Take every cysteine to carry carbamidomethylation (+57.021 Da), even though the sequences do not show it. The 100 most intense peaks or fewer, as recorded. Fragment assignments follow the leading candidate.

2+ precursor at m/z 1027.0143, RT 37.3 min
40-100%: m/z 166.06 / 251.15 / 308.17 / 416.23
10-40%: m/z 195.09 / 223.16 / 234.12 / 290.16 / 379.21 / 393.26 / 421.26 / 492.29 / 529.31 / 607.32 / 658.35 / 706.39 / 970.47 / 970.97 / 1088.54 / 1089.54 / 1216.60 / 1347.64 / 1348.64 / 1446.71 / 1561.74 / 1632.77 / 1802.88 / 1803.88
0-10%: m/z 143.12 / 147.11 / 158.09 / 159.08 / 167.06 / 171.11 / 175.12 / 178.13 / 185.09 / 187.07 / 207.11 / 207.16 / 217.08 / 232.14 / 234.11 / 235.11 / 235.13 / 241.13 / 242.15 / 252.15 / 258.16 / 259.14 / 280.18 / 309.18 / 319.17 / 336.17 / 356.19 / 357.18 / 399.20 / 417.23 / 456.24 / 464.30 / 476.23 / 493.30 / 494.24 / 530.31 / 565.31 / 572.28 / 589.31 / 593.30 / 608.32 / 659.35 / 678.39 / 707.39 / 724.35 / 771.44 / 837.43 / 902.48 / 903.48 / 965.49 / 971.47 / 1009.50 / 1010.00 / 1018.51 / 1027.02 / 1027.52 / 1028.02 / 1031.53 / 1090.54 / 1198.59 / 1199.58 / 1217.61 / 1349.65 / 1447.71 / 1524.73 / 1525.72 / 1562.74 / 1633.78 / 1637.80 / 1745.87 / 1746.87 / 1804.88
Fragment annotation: 175.12 (y1 +R), 232.14 (y2 +G), 319.17 (y3 +S), 416.23 (y4 +P), 529.31 (y5 +L), 658.35 (y6 +E), 771.44 (y7 +I), 902.48 (y8 +M), 1031.53 (y9 +E), 1088.54 (y10 +G), 1216.60 (y11 +Q), 1347.64 (y12 +M), 1446.71 (y13 +V), 1561.74 (y14 +D), 1632.77 (y15 +A), 1745.87 (y16 +L), 1802.88 (y17 +G), 970.47 (y18++ +H), 251.15 (b2 +IH), 308.17 (b3 +G), 421.26 (b4 +L), 492.29 (b5 +A), 607.32 (b6 +D), 706.39 (b7 +V), 837.43 (b8 +M), 965.49 (b9 +Q), 1524.73 (b14), 1637.80 (b15 +L), 158.09 (y1-NH3), 399.20 (y4-NH3), 1198.59 (y11-H2O), 1199.58 (y11-NH3), 290.16 (b3-H2O), 589.31 (b6-H2O), 223.16 (a2), 280.18 (a3), 393.26 (a4), 464.30 (a5), 678.39 (a7), 1018.51 (parent-NH3++), 1027.02 (parent++), 143.12 (int(GL-CO)), 159.08 (int(AD-CO)), 171.11 (int(GL)), 185.09 (int(PS)), 187.07 (int(AD)), 195.09 (int(HG)), 242.15 (int(GLA)), 357.18 (int(GLAD)), 379.21 (int(HGLA)), 252.15 (b2 13C), 309.18 (b3 13C), 417.23 (y4 13C), 493.30 (b5 13C), 530.31 (y5 13C), 608.32 (b6 13C), 659.35 (y6 13C), 707.39 (b7 13C), 903.48 (y8 13C), 970.97 (y18++ 13C), 971.47 (y18++ 13C2), 1027.52 (parent++ 13C), 1028.02 (parent++ 13C2), 1089.54 (y10 13C), 1090.54 (y10 13C2), 1217.61 (y11 13C), 1348.64 (y12 13C), 1349.65 (y12 13C2), 1447.71 (y13 13C), 1525.72 (b14 13C), 1562.74 (y14 13C), 1633.78 (y15 13C), 1746.87 (y16 13C), 1803.88 (y17 13C), 1804.88 (y17 13C2)
Suggested sequence: IHGLADVMQGEMIELPSGR (very high, 99%)
Modified residues: none; Calculated monoisotopic mass: 2052.0132 Da; Mass error: +0.4 ppm; Bonds covered: 18 of 18; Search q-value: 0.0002; Source protein: ATP synthase subunit alpha (atpA, A0A191W7I8); Precursor neutral mass: 2052.014 Da

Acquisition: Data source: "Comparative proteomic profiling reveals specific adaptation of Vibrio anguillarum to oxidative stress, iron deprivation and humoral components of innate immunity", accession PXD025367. Species of origin: Vibrio anguillarum. Digestion was done with trypsin. Spectra were acquired by HCD fragmentation; the instrument was Q Exactive.